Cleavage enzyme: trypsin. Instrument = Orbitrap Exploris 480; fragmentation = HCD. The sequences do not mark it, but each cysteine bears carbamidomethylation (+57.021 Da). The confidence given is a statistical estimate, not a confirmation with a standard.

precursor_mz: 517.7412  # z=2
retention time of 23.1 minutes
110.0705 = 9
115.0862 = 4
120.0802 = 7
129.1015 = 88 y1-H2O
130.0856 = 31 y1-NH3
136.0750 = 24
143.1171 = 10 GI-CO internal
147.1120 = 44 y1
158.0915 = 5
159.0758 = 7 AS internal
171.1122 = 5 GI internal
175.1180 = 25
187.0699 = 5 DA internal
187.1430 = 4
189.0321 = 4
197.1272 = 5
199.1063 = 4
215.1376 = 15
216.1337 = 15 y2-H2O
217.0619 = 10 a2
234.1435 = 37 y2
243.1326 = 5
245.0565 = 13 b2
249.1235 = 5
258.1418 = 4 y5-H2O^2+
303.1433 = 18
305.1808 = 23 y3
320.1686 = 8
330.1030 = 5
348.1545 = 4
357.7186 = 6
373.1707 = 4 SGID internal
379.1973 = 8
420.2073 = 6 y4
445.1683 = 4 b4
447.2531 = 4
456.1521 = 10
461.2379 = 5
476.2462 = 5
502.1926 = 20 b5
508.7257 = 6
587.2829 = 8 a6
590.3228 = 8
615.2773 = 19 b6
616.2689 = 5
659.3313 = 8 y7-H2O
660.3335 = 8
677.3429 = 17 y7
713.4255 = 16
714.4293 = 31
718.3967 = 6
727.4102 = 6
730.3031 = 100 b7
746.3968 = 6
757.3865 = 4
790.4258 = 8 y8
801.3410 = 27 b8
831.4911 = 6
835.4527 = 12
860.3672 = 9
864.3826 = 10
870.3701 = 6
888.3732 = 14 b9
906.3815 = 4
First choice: M(+15.99)D(-18.01)ISGIDASK 0.90
Modifications: oxidation on M1 and dehydration on D2 | Precursor error: -6.9 ppm | Backbone bonds with an ion: 8 of 9 | Neutral mass: 1033.468 Da | Stretches of unproven order: M1-D2